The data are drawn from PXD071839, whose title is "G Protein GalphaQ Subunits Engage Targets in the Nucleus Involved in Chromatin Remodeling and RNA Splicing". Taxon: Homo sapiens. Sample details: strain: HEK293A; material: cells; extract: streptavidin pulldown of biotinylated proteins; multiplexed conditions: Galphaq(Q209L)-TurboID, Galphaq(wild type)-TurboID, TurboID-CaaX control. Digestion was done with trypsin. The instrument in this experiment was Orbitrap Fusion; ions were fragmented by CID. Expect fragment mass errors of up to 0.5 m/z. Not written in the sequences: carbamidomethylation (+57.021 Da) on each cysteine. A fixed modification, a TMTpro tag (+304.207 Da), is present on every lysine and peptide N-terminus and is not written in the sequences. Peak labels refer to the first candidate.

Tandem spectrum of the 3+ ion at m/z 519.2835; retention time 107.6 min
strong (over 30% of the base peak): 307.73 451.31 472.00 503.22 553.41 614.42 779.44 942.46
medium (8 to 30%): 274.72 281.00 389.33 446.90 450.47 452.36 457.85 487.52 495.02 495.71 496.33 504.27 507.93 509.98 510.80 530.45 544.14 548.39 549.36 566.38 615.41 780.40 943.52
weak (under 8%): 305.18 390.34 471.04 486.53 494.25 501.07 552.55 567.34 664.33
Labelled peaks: y1 +K at 451.31 | y2 +Y at 614.42 | y2^2 at 307.73 | y3^2 +Y at 389.33 | y4^2 +D at 446.90 | b3 +MVE at 664.33 | b4 +D at 779.44 | b5 +Y at 942.46 | b5^2 at 472.00 | b6^2 +Y at 553.41 | y1+i at 452.36 | y2+i at 615.41 | b4+i at 780.40 | b5+i at 943.52
Interpretation: MVEDYYK
How sure: 0.99
Lower-ranked matches: -
Mods: only the fixed ones | Intensity explained: 65% | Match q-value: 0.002 | Species: Homo sapiens | Order not shown by the fragments: M1-E3